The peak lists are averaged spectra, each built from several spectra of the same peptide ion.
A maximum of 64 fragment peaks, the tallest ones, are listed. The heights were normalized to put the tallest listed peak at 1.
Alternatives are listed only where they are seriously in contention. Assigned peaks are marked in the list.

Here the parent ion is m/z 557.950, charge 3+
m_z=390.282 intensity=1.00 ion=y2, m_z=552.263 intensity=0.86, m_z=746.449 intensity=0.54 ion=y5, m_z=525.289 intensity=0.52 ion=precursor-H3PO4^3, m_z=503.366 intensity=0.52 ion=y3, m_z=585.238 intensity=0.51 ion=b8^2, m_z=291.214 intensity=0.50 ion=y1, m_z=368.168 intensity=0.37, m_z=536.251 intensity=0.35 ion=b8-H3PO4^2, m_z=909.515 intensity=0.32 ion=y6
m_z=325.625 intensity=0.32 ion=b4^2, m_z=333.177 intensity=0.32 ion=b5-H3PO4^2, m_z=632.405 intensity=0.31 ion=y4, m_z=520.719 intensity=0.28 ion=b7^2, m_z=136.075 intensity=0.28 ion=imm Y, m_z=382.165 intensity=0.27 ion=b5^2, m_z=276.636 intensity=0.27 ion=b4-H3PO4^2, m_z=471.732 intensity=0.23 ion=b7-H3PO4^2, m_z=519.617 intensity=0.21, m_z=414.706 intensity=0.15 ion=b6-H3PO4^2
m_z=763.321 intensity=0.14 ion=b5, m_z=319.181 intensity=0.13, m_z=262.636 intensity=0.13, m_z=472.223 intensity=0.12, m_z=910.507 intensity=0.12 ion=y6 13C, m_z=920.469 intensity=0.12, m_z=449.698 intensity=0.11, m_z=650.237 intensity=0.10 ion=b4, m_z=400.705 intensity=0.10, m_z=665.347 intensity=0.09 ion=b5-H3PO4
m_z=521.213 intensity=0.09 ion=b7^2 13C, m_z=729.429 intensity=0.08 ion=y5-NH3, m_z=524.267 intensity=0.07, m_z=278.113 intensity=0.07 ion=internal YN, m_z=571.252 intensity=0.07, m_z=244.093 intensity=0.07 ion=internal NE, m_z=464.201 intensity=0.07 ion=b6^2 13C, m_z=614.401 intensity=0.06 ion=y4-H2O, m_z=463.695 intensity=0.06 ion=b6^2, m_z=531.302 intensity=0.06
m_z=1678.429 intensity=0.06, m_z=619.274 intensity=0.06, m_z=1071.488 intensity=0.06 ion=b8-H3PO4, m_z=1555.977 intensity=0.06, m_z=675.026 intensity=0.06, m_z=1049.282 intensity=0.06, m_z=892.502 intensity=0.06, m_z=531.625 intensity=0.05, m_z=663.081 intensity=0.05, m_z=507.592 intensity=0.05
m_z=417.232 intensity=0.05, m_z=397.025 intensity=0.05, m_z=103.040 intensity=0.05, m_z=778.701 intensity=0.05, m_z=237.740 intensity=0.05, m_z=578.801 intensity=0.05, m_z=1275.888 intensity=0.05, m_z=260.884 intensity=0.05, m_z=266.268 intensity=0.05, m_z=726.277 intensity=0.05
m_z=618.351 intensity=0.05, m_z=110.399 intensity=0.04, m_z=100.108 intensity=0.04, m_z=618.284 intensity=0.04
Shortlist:
  [iTRAQ4plex]-NS[Phospho]SHLYNEIVK[iTRAQ4plex] [0.55]
  [iTRAQ4plex]-NSS[Phospho]HLYNEIVK[iTRAQ4plex] [0.45]
The peaks do not settle the modification site.

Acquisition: Organism: Plasmodium falciparum. Peptides were fragmented with HCD.